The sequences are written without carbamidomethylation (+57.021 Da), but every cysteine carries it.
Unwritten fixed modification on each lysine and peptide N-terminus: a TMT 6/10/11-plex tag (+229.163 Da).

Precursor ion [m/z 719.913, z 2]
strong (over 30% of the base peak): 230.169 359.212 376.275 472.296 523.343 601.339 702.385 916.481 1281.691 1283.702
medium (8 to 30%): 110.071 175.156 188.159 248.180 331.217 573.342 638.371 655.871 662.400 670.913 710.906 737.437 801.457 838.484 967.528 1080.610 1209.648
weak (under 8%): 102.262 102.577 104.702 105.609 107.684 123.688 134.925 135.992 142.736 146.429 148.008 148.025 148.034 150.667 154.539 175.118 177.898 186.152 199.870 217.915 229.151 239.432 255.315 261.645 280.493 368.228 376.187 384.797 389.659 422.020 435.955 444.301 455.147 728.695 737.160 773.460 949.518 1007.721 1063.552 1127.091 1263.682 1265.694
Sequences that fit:
  ELETVDFK | 99%
PTMs: only the fixed ones
Chemical formula: C60[13C]8H109N11[15N]2O20
Explained intensity: 61%
Protein: Serpin B5 (Serpinb5, P70124)
Measured neutral mass: 1437.811 Da
Stretches of unproven order: none
Peaks accounted for: tag ion at 230.169, a1 at 331.217, b1 at 359.212, y1 at 376.275, a2 at 444.301, b2 at 472.296, y2 at 523.343, a3 at 573.342, b3 at 601.339, y3 at 638.371, b4 at 702.385, precursor-H2O++ at 710.906, y4 at 737.437, a5 at 773.460, b5 at 801.457, y5 at 838.484, b6 at 916.481, y6-H2O at 949.518, y6 at 967.528, b7 at 1063.552, y7 at 1080.610

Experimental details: The analysed material came from Mus musculus. The sample: strain: C57BL/6J; genotype: wild type. For digestion, trypsin was used. The mass spectrometer used for acquisition was Orbitrap Fusion Lumos.